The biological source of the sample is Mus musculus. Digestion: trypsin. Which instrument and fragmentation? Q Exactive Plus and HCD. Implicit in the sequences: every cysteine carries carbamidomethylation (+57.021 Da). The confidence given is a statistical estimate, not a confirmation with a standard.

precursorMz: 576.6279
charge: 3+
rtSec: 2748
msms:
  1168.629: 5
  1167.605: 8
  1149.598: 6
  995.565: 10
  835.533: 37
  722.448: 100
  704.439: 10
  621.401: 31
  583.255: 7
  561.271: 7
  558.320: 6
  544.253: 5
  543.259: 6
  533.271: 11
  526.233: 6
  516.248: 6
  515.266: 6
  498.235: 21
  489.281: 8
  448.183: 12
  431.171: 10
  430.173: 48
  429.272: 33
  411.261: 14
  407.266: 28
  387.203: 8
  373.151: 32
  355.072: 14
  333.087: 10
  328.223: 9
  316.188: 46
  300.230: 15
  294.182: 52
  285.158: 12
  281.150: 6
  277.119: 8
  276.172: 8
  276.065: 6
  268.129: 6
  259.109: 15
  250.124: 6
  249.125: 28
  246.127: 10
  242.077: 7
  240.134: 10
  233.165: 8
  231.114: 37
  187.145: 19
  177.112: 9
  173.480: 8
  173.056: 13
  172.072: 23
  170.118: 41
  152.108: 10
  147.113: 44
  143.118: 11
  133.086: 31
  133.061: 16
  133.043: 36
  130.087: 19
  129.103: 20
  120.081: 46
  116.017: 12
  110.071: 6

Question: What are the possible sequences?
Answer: EFNGLGDCLTK(hib)IFK
Match confidence: probable

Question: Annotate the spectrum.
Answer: y5 722.448 | y2 294.182 | b4-H2O 430.173 | int TK(hib) 316.188 | imm(F) 120.081 | y1 147.113 | y6 835.533 | imm(C(cam)) 133.043 | int LTK(hib) 429.272 | b3-H2O 373.151 | y4 621.401 | a2 249.125 | y3 407.266 | int NG 172.072 | y1-H2O 129.103 | y1-NH3 130.087 | b2-H2O 259.109 | int K(hib)I-CO 300.230 | int LTK(hib)-H2O 411.261 | int GD 173.056 | b4 448.183 | int NGL 285.158 | a5 533.271 | y5-H2O 704.439 | y7 995.565 | int GDC 333.087 | int K(hib)I 328.223 | y7-H2O(2+) 489.281 | y2-H2O 276.172 | y9 1167.605 | b2 277.119 | b5 561.271 | int DC 276.065 | b5-H2O 543.259 | y9-H2O 1149.598